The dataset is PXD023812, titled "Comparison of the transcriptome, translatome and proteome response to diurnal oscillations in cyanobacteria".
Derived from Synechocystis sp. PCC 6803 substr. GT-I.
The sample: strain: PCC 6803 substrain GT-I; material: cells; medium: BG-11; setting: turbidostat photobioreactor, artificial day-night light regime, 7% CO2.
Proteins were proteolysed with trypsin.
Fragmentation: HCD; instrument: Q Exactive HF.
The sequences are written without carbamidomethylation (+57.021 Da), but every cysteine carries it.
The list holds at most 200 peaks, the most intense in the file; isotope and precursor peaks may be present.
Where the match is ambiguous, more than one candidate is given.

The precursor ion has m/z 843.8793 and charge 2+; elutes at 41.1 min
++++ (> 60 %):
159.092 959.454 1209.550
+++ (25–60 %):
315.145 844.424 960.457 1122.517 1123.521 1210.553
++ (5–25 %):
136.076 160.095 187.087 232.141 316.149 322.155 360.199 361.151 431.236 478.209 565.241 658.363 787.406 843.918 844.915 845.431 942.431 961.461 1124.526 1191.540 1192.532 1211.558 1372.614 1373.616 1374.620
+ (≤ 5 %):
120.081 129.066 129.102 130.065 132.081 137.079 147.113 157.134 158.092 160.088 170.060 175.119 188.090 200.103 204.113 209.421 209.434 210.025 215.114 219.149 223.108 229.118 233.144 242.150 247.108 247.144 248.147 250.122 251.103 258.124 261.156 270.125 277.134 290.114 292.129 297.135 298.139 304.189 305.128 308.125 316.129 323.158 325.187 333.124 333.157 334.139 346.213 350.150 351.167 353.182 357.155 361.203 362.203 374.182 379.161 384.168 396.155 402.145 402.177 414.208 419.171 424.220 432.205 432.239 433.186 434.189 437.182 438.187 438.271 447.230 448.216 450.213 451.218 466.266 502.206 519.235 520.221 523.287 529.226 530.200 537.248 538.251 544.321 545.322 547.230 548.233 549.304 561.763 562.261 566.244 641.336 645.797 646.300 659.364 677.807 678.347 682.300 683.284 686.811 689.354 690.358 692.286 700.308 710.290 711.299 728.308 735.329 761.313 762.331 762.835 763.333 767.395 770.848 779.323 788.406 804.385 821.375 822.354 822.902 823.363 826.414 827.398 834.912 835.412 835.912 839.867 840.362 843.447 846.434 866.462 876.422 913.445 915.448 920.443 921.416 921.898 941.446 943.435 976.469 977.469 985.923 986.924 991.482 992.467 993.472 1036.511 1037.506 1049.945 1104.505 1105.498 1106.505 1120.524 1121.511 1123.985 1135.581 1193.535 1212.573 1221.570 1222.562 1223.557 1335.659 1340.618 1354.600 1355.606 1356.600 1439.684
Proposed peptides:
* GAWYSYN(+0.98)GENIAQGR: fairly confident, 95%
Modified residues: deamidation on N7
Chemical formula: C74H103N21O25
Theoretical neutral mass: 1685.7434 Da
Precursor error: +0.4 ppm
Share of listed intensity explained: 72%
Bond coverage: 12 of 14
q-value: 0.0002
Order not fixed by the main ion series: G1-A2, N7-G8
Fragment matches: b(2) = 129.066, imm Y = 136.076, imm Y M+1 = 137.079, y(1)-NH3 = 158.092, imm W = 159.092, imm W M+1 = 160.095, y(1) = 175.119, internal AQ = 200.103, y(2)-NH3 = 215.114, internal YS-CO = 223.108, y(2) = 232.141, y(2) M+1 = 233.144, internal YS = 251.103, internal AW = 258.124, b(3)-H2O = 297.135, b(3)-H2O M+1 = 298.139, b(3) = 315.145, b(3) M+1 = 316.149, internal WY-CO = 322.155, internal WY-CO M+1 = 323.158, internal WY = 350.150, y(3) = 360.199, y(3) M+1 = 361.203, y(4)-NH3 = 414.208, internal WYS-H2O = 419.171, y(4) = 431.236, y(4) M+1 = 432.239, internal WYS = 437.182, internal WYS M+1 = 438.187, a(4) = 450.213, a(4) M+1 = 451.218, b(4) = 478.209, a(5) = 537.248, a(5) M+1 = 538.251, y(5) = 544.321, y(5) M+1 = 545.322, b(5)-H2O = 547.230, b(5)-H2O M+1 = 548.233, y(10)²⁺ = 561.763, y(10)²⁺ M+1 = 562.261, b(5) = 565.241, b(5) M+1 = 566.244, y(6)-NH3 = 641.336, y(6) = 658.363, y(6) M+1 = 659.364, y(12)-H2O²⁺ = 677.807, y(12)²⁺ = 686.811, a(6) = 700.308, b(6)-H2O = 710.290, b(6)-H2O M+1 = 711.299, b(6) = 728.308, y(13)-H2O²⁺ = 770.848, y(7) = 787.406, y(7) M+1 = 788.406, y(8)-H2O = 826.414, y(8)-NH3 = 827.398, y(9)-H2O = 941.446, y(9)-NH3 = 942.431, y(9)-NH3 M+1 = 943.435, y(9) = 959.454, y(9) M+1 = 960.457, y(9) M+2 = 961.461, y(10)-H2O = 1104.505, y(10)-NH3 = 1105.498, y(10)-NH3 M+1 = 1106.505, y(10) = 1122.517, y(10) M+1 = 1123.521, y(10) M+2 = 1124.526, y(11)-H2O = 1191.540, y(11)-NH3 = 1192.532, y(11)-NH3 M+1 = 1193.535, y(11) = 1209.550, y(11) M+1 = 1210.553, y(11) M+2 = 1211.558, y(12)-H2O = 1354.600, y(12)-H2O M+1 = 1355.606, y(12)-H2O M+2 = 1356.600, y(12) = 1372.614, y(12) M+1 = 1373.616, y(12) M+2 = 1374.620